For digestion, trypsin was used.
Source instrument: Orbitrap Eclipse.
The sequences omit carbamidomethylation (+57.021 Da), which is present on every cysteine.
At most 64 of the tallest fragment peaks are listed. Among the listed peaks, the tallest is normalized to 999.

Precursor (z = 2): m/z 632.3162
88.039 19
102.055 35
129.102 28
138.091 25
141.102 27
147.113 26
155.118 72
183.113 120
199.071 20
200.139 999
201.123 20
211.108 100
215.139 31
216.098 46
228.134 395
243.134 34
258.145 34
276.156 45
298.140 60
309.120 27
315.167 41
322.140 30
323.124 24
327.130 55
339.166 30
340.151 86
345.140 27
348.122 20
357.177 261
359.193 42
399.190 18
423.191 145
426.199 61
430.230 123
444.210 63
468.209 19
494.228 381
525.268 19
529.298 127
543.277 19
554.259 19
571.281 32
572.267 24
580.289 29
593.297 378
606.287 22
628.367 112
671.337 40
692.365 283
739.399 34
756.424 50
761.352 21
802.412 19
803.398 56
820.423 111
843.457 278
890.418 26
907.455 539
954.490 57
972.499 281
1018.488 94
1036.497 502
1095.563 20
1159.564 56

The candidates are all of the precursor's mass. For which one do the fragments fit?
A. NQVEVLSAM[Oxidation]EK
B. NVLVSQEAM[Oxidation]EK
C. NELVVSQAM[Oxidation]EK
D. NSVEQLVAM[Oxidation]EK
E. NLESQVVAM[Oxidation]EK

Option E: NLESQVVAM[Oxidation]EK. The b and y ions that match come to 4 for A, 4 for B, 6 for C, 6 for D and 14 for E.

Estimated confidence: near certain, 99%
Assignments: 102.055 (E immonium); 129.102 (y1-H2O); 147.113 (y1); 200.139 (a2); 211.108 (b2-NH3); 215.139 (internal LE-CO); 216.098 (internal SQ); 228.134 (b2); 243.134 (internal LE); 258.145 (y2-H2O); 276.156 (y2); 315.167 (internal SQV); 327.130 (internal ESQ-H2O); 339.166 (b3-H2O); 340.151 (b3-NH3); 345.140 (internal ESQ); 348.122 (internal AM[Oxidation]E); 357.177 (b3); 359.193 (y3-CH4SO); 423.191 (y3); 426.199 (b4-H2O); 430.230 (y4-CH4SO); 444.210 (b4); 494.228 (y4); 529.298 (y5-CH4SO); 554.259 (b5-H2O); 572.267 (b5); 593.297 (y5); 628.367 (y6-CH4SO); 671.337 (b6); 692.365 (y6); 756.424 (y7-CH4SO); 802.412 (y7-H2O); 803.398 (y7-NH3); 820.423 (y7); 843.457 (y8-CH4SO); 907.455 (y8); 972.499 (y9-CH4SO); 1018.488 (y9-H2O); 1036.497 (y9)